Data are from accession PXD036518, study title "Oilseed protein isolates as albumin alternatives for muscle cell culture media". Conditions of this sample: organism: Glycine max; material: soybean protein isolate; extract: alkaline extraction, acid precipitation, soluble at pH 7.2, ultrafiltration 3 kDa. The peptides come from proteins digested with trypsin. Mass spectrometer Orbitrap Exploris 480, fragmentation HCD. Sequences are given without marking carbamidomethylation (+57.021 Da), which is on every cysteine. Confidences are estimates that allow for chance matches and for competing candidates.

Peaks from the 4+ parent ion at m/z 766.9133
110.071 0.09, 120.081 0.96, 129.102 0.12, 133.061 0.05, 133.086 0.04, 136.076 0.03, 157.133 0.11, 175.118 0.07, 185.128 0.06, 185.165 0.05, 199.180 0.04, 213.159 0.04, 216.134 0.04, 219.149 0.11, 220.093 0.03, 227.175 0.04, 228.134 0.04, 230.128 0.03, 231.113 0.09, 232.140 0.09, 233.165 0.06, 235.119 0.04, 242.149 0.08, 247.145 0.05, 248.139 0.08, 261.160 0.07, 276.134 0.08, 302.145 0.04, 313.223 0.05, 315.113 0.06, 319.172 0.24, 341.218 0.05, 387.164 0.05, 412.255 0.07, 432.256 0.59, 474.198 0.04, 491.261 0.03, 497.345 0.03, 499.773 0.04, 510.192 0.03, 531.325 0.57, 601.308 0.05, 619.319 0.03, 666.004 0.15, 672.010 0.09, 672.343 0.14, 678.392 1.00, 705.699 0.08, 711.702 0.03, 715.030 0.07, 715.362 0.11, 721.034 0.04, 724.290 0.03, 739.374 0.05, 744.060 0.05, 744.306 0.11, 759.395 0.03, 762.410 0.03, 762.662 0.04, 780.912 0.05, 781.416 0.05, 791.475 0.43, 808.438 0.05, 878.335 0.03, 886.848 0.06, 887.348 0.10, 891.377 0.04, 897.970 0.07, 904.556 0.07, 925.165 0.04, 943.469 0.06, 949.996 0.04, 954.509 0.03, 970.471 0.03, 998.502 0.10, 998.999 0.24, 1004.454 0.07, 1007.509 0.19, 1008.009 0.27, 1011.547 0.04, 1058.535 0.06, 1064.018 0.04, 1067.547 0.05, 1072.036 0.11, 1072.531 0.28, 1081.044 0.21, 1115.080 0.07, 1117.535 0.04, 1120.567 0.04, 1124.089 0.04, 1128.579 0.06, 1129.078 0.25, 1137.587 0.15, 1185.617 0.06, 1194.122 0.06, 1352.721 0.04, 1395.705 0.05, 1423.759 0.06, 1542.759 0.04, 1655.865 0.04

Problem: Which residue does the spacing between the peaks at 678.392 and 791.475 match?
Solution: The residue matching the gap of 113.083 is leucine or isoleucine (L/I), residue mass 113.084.

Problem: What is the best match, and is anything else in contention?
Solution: QFQSKPNTILLPHHADADFLLFVLSGR - almost certain, 99%

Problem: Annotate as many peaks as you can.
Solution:
y1: 175.118
y2: 232.140
y3: 319.172
y4: 432.256
y5: 531.325
y6: 678.392
y7: 791.475
y8: 904.556
y12: 1352.721
y13: 1423.759
y14(2+): 780.912
y16(2+): 897.970
y17(2+): 954.509
b2: 276.134
b5: 619.319
b17(2+): 949.996
b18(2+): 1007.509
b18(3+): 672.010
b19(2+): 1081.044
b19(3+): 721.034
b20(2+): 1137.587
b21(2+): 1194.122
y3-NH3: 302.145
b3-NH3: 387.164
b4-NH3: 474.198
b5-H2O: 601.308
b18-H2O(2+): 998.502
b18-NH3(2+): 998.999
b19-H2O(2+): 1072.036
b19-NH3(2+): 1072.531
b20-H2O(2+): 1128.579
b20-NH3(2+): 1129.078
b21-NH3(2+): 1185.617
a2: 248.139
prec-H2O(4+): 762.410
prec-NH3(4+): 762.662
VL-CO internal: 185.165
IL-CO internal: 199.180
VL internal: 213.159
SK internal: 216.134
FV-CO internal: 219.149
IL internal: 227.175
FL-CO internal: 233.165
PH internal: 235.119
FV internal: 247.145
FL internal: 261.160
FQSK internal: 491.261
immonium H: 110.071
immonium F: 120.081
b18(3+)+i: 672.343
y14(2+)+i: 781.416
b18(2+)+i: 1008.009

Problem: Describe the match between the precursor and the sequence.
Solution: The error is -1.7 ppm relative to the theoretical m/z of 766.9146.